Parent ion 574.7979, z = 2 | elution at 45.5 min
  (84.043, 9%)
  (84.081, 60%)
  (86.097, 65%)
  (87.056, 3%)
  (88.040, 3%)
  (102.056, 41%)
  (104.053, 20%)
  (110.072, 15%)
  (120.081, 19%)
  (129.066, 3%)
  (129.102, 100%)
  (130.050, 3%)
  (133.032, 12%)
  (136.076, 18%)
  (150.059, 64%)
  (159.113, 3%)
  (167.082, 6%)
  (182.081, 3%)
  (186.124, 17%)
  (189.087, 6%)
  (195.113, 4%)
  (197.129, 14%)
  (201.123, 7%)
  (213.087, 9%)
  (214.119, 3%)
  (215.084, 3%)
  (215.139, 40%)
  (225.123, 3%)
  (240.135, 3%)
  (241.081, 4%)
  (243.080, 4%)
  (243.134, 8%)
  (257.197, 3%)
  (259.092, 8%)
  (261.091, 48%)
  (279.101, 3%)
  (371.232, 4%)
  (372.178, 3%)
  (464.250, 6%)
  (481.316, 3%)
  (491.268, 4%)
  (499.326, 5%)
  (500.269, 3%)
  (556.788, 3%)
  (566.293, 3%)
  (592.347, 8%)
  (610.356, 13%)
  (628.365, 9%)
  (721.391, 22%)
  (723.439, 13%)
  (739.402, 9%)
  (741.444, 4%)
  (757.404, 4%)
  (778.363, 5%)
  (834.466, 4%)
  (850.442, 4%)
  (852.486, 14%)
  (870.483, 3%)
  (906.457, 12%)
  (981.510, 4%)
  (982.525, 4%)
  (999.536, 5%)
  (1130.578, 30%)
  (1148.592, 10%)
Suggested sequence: ELKKEIEEM 99%
Chemical formula: C49H85N11O18S | Bond coverage: 7 of 8 | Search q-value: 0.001 | Measured neutral mass: 1147.581 Da | Stretches of unproven order: E1-L2
Peak identities:
  (84.043, 9%) [n/a]
  (84.081, 60%) [imm K-NH3]
  (86.097, 65%) [imm L/I]
  (87.056, 3%) [n/a]
  (88.040, 3%) [n/a]
  (102.056, 41%) [a1]
  (104.053, 20%) [imm M]
  (110.072, 15%) [n/a]
  (120.081, 19%) [n/a]
  (129.066, 3%) [n/a]
  (129.102, 100%) [n/a]
  (130.050, 3%) [n/a]
  (133.032, 12%) [n/a]
  (136.076, 18%) [n/a]
  (150.059, 64%) [y1]
  (159.113, 3%) [n/a]
  (167.082, 6%) [n/a]
  (182.081, 3%) [n/a]
  (186.124, 17%) [n/a]
  (189.087, 6%) [n/a]
  (195.113, 4%) [n/a]
  (197.129, 14%) [n/a]
  (201.123, 7%) [n/a]
  (213.087, 9%) [n/a]
  (214.119, 3%) [n/a]
  (215.084, 3%) [n/a]
  (215.139, 40%) [a2]
  (225.123, 3%) [b2-H2O]
  (240.135, 3%) [n/a]
  (241.081, 4%) [EE-H2O internal]
  (243.080, 4%) [n/a]
  (243.134, 8%) [b2]
  (257.197, 3%) [KK internal]
  (259.092, 8%) [EE internal]
  (261.091, 48%) [y2-H2O]
  (279.101, 3%) [y2]
  (371.232, 4%) [b3]
  (372.178, 3%) [EIE internal]
  (464.250, 6%) [n/a]
  (481.316, 3%) [b4-H2O]
  (491.268, 4%) [b8-H2O^2]
  (499.326, 5%) [b4]
  (500.269, 3%) [b8^2]
  (556.788, 3%) [n/a]
  (566.293, 3%) [p-NH3^2]
  (592.347, 8%) [n/a]
  (610.356, 13%) [b5-H2O]
  (628.365, 9%) [b5]
  (721.391, 22%) [n/a]
  (723.439, 13%) [b6-H2O]
  (739.402, 9%) [n/a]
  (741.444, 4%) [b6]
  (757.404, 4%) [n/a]
  (778.363, 5%) [y6]
  (834.466, 4%) [n/a]
  (850.442, 4%) [n/a]
  (852.486, 14%) [b7-H2O]
  (870.483, 3%) [b7]
  (906.457, 12%) [y7]
  (981.510, 4%) [b8-H2O]
  (982.525, 4%) [b8-NH3]
  (999.536, 5%) [b8]
  (1130.578, 30%) [n/a]
  (1148.592, 10%) [p]

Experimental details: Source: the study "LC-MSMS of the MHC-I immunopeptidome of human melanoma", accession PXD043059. Sample species: Homo sapiens. Recorded for this sample: extract: MHC class I immunoprecipitated peptides. There was no protease digestion in this experiment. Instrument: orbitrap.